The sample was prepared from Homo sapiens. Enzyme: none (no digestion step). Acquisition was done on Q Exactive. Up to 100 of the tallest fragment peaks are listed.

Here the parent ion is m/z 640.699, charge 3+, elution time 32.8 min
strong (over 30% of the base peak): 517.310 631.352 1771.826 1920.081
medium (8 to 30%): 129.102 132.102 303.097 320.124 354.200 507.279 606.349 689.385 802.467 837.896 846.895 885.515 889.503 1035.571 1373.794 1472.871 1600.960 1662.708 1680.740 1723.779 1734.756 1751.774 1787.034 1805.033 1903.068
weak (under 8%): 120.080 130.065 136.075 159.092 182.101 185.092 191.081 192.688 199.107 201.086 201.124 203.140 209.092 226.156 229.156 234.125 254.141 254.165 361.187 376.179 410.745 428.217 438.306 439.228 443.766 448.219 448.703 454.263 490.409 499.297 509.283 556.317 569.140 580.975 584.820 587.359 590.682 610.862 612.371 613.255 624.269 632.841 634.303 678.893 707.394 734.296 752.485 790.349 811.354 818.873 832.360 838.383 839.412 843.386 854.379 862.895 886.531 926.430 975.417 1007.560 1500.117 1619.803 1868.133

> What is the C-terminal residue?
Residue: aspartate (D).

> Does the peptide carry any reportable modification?
No reportable modification.

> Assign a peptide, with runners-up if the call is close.
* RVNHVTLSQPKIVKWD [99%]

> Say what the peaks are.
mz,ion
320.124,y2
448.219,y3
885.515,y7
507.279,b4
254.141,b4^2+
606.349,b5
707.394,b6
354.200,b6^2+
410.745,b7^2+
454.263,b8^2+
1035.571,b9
1373.794,b12
1472.871,b13
1600.960,b14
1787.034,b15
120.080,b2-NH3^2+
689.385,b6-H2O
802.467,b7-H2O
889.503,b8-H2O
509.283,b9-H2O^2+
678.893,b12-NH3^2+
1920.081,precursor
438.306,int PKIV
752.485,int PKIVKW
159.092,immonium W

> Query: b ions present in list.
b4, b5, b6, b7, b8, b9, b12, b13, b14 and b15.

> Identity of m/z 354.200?
Assignment for m/z 354.200: b6^2+, i.e. the first 6 residues (RVNHVT), charge 2+.

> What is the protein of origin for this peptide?
Beta-2-microglobulin (B2M, P61769), residues 101 to 116.

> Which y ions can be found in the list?
y2, y3 and y7.